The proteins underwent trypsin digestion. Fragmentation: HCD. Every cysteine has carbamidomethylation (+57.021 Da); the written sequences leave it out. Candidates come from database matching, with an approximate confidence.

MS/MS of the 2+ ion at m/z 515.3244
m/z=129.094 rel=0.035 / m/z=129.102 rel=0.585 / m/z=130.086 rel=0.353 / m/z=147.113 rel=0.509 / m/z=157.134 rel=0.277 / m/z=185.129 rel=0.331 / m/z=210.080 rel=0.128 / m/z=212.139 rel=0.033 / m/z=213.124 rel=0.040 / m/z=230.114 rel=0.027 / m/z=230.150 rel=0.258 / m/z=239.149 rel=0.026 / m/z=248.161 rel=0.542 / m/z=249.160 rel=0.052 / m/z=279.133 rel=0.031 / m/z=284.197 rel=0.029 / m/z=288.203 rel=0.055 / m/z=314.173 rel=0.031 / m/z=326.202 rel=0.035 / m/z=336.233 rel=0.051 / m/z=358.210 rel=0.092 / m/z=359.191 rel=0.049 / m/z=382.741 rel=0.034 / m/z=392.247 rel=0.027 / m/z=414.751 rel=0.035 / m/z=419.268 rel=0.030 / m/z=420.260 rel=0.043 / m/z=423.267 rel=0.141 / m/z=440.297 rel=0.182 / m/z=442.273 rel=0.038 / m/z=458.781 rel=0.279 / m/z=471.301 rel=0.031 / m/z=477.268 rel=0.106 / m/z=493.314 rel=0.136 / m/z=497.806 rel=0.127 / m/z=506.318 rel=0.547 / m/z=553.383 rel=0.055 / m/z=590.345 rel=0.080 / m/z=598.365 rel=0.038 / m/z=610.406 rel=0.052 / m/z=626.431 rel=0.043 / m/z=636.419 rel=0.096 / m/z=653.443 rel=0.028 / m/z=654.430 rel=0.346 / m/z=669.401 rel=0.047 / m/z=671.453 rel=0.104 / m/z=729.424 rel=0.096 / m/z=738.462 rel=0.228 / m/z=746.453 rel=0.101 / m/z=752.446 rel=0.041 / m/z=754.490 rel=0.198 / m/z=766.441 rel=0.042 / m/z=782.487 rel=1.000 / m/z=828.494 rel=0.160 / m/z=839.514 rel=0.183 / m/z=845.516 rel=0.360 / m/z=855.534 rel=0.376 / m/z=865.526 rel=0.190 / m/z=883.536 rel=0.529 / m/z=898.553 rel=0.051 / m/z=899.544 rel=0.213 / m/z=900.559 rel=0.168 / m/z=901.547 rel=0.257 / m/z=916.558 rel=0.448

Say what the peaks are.
147.113  y1 +K
248.161  y2 +T
477.268  y4 +TQ
590.345  y5 +L
746.453  y6 +R
845.516  y7 +V
423.267  y7²⁺
916.558  y8 +A
458.781  y8²⁺
185.129  b2 +IA
284.197  b3 +V
440.297  b4 +R
553.383  b5 +L
654.430  b6 +T
782.487  b7 +Q
883.536  b8 +T
442.273  b8²⁺
129.102  y1-H2O
130.086  y1-NH3
230.150  y2-H2O
358.210  y3-H2O
359.191  y3-NH3
729.424  y6-NH3
828.494  y7-NH3
414.751  y7-NH3²⁺
898.553  y8-H2O
212.139  b4-NH3²⁺
636.419  b6-H2O
382.741  b7-H2O²⁺
865.526  b8-H2O
157.134  a2
626.431  a6
754.490  a7
506.318  parent-H2O²⁺
230.114  internal TQ

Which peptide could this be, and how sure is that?
  IAVRLTQTK (prob. 99%)

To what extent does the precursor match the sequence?
Calculation gives m/z 515.3244, hence an error of 0.0 ppm.